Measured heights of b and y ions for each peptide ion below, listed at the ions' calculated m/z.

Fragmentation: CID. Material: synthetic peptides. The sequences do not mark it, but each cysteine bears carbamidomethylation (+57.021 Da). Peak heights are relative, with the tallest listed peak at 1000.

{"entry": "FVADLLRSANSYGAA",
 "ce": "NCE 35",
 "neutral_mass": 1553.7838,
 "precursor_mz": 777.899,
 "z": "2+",
 "peakList": [[1394.706,20,"b13"],[1337.685,200,"b12"],[1308.654,40,"y13"],[1237.617,30,"y12"],[1174.621,240,"b11"],[1122.590,30,"y11"],[1087.589,290,"b10"],[1009.506,100,"y10"],[973.547,370,"b9"],[902.509,70,"b8"],[896.422,180,"y9"],[815.477,270,"b7"],[740.321,130,"y8"],[733.375,1000,"b14(2+)"],[697.857,380,"b13(2+)"],[669.346,110,"b12(2+)"],[659.376,120,"b6"],[654.831,50,"y13(2+)"],[653.289,40,"y7"],[619.312,10,"y12(2+)"],[587.814,40,"b11(2+)"],[582.252,130,"y6"],[546.292,50,"b5"],[544.298,10,"b10(2+)"],[505.257,20,"y10(2+)"],[468.209,80,"y5"],[433.208,30,"b4"],[381.177,100,"y4"],[318.181,10,"b3"],[247.144,20,"b2"]]}

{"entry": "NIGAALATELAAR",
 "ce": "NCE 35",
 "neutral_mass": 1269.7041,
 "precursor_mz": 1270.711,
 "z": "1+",
 "peakList": [[1156.668,474,"y12"],[1096.600,263,"b12"],[1043.584,579,"y11"],[1025.563,316,"b11"],[986.563,368,"y10"],[954.525,263,"b10"],[915.526,368,"y9"],[844.489,263,"y8"],[841.441,211,"b9"],[731.405,368,"y7"],[712.399,53,"b8"],[660.367,211,"y6"],[611.351,105,"b7"],[559.320,105,"y5"],[540.314,105,"b6"],[430.277,1000,"y4"]]}

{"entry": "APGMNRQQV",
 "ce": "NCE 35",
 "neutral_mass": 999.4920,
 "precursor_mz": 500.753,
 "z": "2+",
 "peakList": [[832.409,260,"y7"],[775.388,40,"y6"],[755.362,80,"b7"],[644.347,200,"y5"],[627.303,70,"b6"],[530.305,40,"y4"],[471.202,30,"b5"],[465.235,1000,"y8(2+)"],[442.214,410,"b8(2+)"],[416.708,40,"y7(2+)"],[378.185,40,"b7(2+)"],[357.159,60,"b4"],[246.145,20,"y2"],[226.119,40,"b3"],[169.097,40,"b2"]]}

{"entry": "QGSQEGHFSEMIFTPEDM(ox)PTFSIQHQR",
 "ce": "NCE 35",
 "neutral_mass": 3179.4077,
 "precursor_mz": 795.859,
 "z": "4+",
 "peakList": [[1331.568,32,"b12"],[1307.067,11,"b23(2+)"],[1260.615,32,"y10"],[1250.525,11,"b22(2+)"],[1218.484,32,"b11"],[1207.009,21,"b21(2+)"],[1155.530,65,"y19(2+)"],[1113.580,97,"y9"],[1112.014,32,"y18(2+)"],[1087.444,108,"b10"],[1082.951,11,"b19(2+)"],[1047.493,108,"y17(2+)"],[1034.425,21,"b18(2+)"],[1018.124,65,"y26(3+)"],[1016.527,43,"y8"],[1002.773,32,"b26(3+)"],[999.117,86,"y25(3+)"],[981.973,215,"y16(2+)"],[970.106,140,"y24(3+)"],[960.907,21,"b17(2+)"],[960.086,21,"b25(3+)"],[958.401,54,"b9"],[927.420,32,"y23(3+)"],[925.431,1000,"y15(2+)"],[915.480,43,"y7"],[903.394,32,"b16(2+)"],[884.405,43,"y22(3+)"],[871.369,54,"b8"],[865.398,21,"y21(3+)"],[851.896,527,"y14(2+)"],[838.872,11,"b15(2+)"],[819.712,32,"y20(3+)"],[801.372,65,"y13(2+)"],[770.689,75,"y19(3+)"],[768.411,215,"y6"],[752.846,65,"y12(2+)"],[741.678,43,"y18(3+)"],[739.822,237,"b13(2+)"],[724.301,75,"b7"],[698.664,43,"y17(3+)"],[688.325,65,"y11(2+)"],[681.379,65,"y5"],[666.288,323,"b12(2+)"],[630.811,108,"y10(2+)"],[617.289,21,"y15(3+)"],[609.746,204,"b11(2+)"],[587.242,54,"b6"],[568.295,129,"y4"],[557.294,21,"y9(2+)"],[544.226,65,"b10(2+)"],[534.584,86,"y13(3+)"],[530.221,21,"b5"],[508.767,32,"y8(2+)"],[502.233,21,"y12(3+)"],[479.704,11,"b9(2+)"],[459.219,21,"y11(3+)"],[440.236,32,"y3"],[436.188,21,"b8(2+)"],[420.877,11,"y10(3+)"],[401.178,11,"b4"],[384.709,21,"y6(2+)"],[362.654,21,"b7(2+)"],[273.119,11,"b3"]]}

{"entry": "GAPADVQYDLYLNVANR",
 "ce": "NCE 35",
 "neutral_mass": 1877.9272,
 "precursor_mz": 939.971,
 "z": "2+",
 "peakList": [[1704.823,30,"b16"],[1590.780,20,"b15"],[1582.786,30,"y13"],[1519.743,70,"b14"],[1467.759,60,"y12"],[1420.674,30,"b13"],[1368.691,200,"y11"],[1306.631,100,"b12"],[1240.632,190,"y10"],[1193.547,110,"b11"],[1077.569,180,"y9"],[1030.484,80,"b10"],[962.542,60,"y8"],[917.400,140,"b9"],[911.460,80,"y16(2+)"],[875.942,1000,"y15(2+)"],[849.458,200,"y7"],[827.415,10,"y14(2+)"],[802.373,160,"b8"],[791.897,10,"y13(2+)"],[734.383,20,"y12(2+)"],[686.394,210,"y6"],[684.849,10,"y11(2+)"],[639.310,50,"b7"],[620.820,10,"y10(2+)"],[573.310,200,"y5"],[511.251,90,"b6"],[481.775,20,"y8(2+)"],[459.267,40,"y4"],[412.183,10,"b5"],[360.199,60,"y3"],[289.162,10,"y2"]]}

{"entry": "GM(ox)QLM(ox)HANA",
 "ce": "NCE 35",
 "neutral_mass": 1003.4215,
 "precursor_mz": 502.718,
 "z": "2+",
 "peakList": [[801.338,364,"b7"],[800.372,364,"y7"],[730.301,91,"b6"],[672.313,364,"y6"],[593.242,136,"b5"],[559.229,273,"y5"],[474.207,45,"y8(2+)"],[458.194,1000,"b8(2+)"],[446.207,136,"b4"],[412.194,227,"y4"],[401.173,91,"b7(2+)"],[333.123,91,"b3"],[275.135,91,"y3"],[205.064,91,"b2"],[204.098,45,"y2"]]}

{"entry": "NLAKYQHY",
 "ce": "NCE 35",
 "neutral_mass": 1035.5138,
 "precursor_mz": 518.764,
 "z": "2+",
 "peakList": [[855.447,320,"b7"],[809.394,990,"y6"],[738.357,400,"y5"],[718.388,160,"b6"],[610.262,410,"y4"],[590.330,60,"b5"],[461.743,220,"y7(2+)"],[447.199,70,"y3"],[428.227,1000,"b7(2+)"],[427.266,30,"b4"],[405.201,320,"y6(2+)"],[369.682,40,"y5(2+)"],[359.698,10,"b6(2+)"],[319.140,210,"y2"],[299.171,240,"b3"],[295.668,10,"b5(2+)"],[228.134,400,"b2"],[182.081,280,"y1"]]}

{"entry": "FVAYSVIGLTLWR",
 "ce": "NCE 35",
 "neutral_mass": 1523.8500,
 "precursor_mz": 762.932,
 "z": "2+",
 "peakList": [[1377.789,10,"y12"],[1350.746,250,"b12"],[1278.720,90,"y11"],[1207.683,60,"y10"],[1164.666,60,"b11"],[1051.582,110,"b10"],[1044.620,100,"y9"],[957.588,60,"y8"],[950.535,140,"b9"],[858.520,330,"y7"],[837.451,70,"b8"],[780.429,90,"b7"],[745.436,1000,"y6"],[689.398,170,"y12(2+)"],[688.414,180,"y5"],[667.345,260,"b6"],[639.864,110,"y11(2+)"],[604.345,40,"y10(2+)"],[575.330,330,"y4"],[568.277,40,"b5"],[522.814,10,"y9(2+)"],[481.245,50,"b4"],[479.298,20,"y8(2+)"],[474.282,130,"y3"],[429.763,20,"y7(2+)"],[373.221,20,"y6(2+)"],[361.198,160,"y2"],[318.181,40,"b3"],[247.144,30,"b2"]]}

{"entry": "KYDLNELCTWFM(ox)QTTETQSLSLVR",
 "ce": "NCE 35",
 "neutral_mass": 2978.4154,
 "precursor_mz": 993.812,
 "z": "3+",
 "peakList": [[1842.906,28,"y15"],[1745.766,69,"b13"],[1656.826,83,"y14"],[1617.708,69,"b12"],[1509.758,97,"y13"],[1470.672,125,"b11"],[1426.167,56,"y23(2+)"],[1403.159,83,"b23(2+)"],[1362.722,222,"y12"],[1353.625,194,"b22(2+)"],[1344.636,194,"y22(2+)"],[1323.604,292,"b10"],[1297.083,97,"b21(2+)"],[1287.122,125,"y21(2+)"],[1253.567,319,"b20(2+)"],[1234.664,319,"y11"],[1230.580,139,"y20(2+)"],[1197.025,139,"b19(2+)"],[1173.559,83,"y19(2+)"],[1153.509,236,"b18(2+)"],[1137.525,278,"b9"],[1133.616,611,"y10"],[1109.038,319,"y18(2+)"],[1089.479,292,"b17(2+)"],[1052.495,222,"y17(2+)"],[1038.956,167,"b16(2+)"],[1036.477,292,"b8"],[1032.568,458,"y9"],[974.434,431,"b15(2+)"],[972.480,750,"y16(2+)"],[923.911,625,"b14(2+)"],[921.956,292,"y15(2+)"],[903.526,1000,"y8"],[876.446,444,"b7"],[873.387,319,"b13(2+)"],[828.917,250,"y14(2+)"],[809.357,194,"b12(2+)"],[802.478,500,"y7"],[763.362,194,"b6"],[755.383,181,"y13(2+)"],[735.840,83,"b11(2+)"],[681.865,56,"y12(2+)"],[674.420,681,"y6"],[662.306,56,"b10(2+)"],[634.320,69,"b5"],[617.836,83,"y11(2+)"],[587.388,292,"y5"],[569.266,69,"b9(2+)"],[567.312,56,"y10(2+)"],[520.277,97,"b4"],[518.742,42,"b8(2+)"],[516.788,69,"y9(2+)"],[474.303,583,"y4"],[452.267,28,"y8(2+)"],[438.727,42,"b7(2+)"],[407.193,56,"b3"],[401.743,42,"y7(2+)"],[387.271,139,"y3"],[382.185,28,"b6(2+)"],[337.713,28,"y6(2+)"],[317.663,28,"b5(2+)"],[292.166,14,"b2"]]}

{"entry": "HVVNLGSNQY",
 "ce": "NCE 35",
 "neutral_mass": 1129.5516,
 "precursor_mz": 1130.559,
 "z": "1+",
 "peakList": [[993.500,40,"y9"],[949.485,1000,"b9"],[894.432,350,"y8"],[821.426,350,"b8"],[795.363,330,"y7"],[707.383,160,"b7"],[681.320,210,"y6"],[620.352,110,"b6"],[568.236,80,"y5"],[563.330,590,"b5"],[511.215,20,"y4"],[450.246,90,"b4"],[424.183,10,"y3"],[336.203,20,"b3"]]}

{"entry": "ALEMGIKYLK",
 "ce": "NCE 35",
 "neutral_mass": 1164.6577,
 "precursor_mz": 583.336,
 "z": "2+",
 "peakList": [[1019.559,484,"b9"],[981.544,781,"y8"],[906.475,203,"b8"],[852.501,1000,"y7"],[743.412,62,"b7"],[721.461,875,"y6"],[664.439,156,"y5"],[615.317,250,"b6"],[551.355,344,"y4"],[547.818,297,"y9(2+)"],[510.283,16,"b9(2+)"],[502.233,141,"b5"],[491.276,1000,"y8(2+)"],[453.741,141,"b8(2+)"],[445.212,47,"b4"],[426.754,266,"y7(2+)"],[423.260,328,"y3"],[361.234,16,"y6(2+)"],[314.171,297,"b3"],[260.197,62,"y2"],[185.128,266,"b2"]]}